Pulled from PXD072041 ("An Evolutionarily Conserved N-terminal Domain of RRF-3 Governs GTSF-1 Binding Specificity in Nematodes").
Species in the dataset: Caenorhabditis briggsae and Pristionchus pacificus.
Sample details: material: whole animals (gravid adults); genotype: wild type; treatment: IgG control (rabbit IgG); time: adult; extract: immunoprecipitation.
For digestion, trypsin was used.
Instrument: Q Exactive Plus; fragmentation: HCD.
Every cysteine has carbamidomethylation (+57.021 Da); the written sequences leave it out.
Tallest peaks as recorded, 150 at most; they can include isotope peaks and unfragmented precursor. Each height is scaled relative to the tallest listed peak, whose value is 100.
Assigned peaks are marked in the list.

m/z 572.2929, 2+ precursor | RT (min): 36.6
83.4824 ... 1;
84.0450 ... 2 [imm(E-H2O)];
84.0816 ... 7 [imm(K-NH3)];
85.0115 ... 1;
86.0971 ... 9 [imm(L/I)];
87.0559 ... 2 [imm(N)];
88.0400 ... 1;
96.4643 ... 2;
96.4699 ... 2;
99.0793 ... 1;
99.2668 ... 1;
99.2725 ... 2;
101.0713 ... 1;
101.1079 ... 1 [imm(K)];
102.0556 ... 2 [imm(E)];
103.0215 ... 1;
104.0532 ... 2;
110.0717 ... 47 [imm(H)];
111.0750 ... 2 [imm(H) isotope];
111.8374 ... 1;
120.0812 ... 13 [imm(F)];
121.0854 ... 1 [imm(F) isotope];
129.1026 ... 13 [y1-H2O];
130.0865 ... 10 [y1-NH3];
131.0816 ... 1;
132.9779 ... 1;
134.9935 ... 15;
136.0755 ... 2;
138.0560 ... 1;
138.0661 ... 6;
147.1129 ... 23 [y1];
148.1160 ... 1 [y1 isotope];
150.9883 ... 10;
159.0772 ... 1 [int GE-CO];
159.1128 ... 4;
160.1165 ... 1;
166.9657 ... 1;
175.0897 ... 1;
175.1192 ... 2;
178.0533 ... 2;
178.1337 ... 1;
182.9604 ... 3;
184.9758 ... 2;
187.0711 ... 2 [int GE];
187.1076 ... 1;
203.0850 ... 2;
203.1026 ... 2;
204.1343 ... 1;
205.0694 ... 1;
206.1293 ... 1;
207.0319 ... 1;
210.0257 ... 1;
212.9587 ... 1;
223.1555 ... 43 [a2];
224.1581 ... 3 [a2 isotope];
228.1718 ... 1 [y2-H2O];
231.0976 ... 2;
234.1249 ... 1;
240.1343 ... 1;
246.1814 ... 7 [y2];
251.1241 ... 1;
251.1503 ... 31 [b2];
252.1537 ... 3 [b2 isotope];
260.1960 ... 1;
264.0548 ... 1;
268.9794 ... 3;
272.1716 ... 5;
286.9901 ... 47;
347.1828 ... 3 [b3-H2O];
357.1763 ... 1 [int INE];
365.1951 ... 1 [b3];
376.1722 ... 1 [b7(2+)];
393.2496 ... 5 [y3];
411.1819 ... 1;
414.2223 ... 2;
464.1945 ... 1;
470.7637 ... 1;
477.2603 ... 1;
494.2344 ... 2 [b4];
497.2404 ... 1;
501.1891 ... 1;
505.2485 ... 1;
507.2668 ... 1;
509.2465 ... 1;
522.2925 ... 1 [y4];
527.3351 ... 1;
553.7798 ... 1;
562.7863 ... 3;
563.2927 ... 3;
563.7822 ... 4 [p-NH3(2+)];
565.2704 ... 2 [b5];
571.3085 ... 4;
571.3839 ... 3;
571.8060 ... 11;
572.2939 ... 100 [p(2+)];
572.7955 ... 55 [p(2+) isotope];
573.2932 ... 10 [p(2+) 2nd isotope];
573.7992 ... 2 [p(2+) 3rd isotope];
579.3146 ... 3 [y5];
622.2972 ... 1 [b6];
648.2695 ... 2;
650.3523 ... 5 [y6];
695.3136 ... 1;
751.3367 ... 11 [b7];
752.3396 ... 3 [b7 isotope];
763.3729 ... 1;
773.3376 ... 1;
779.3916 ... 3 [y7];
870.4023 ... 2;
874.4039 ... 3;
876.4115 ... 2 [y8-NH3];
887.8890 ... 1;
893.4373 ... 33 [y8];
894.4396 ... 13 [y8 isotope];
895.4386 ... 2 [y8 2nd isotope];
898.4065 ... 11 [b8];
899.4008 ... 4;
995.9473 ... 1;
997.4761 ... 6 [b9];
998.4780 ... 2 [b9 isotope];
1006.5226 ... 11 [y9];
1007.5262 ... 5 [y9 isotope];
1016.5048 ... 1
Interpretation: HINEAGEFVK (99%)
PTMs: none
Calculated monoisotopic mass: 1142.5720 Da
Share of listed intensity explained: 73%
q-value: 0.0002
Neutral mass: 1142.571 Da
Stretches of unproven order: none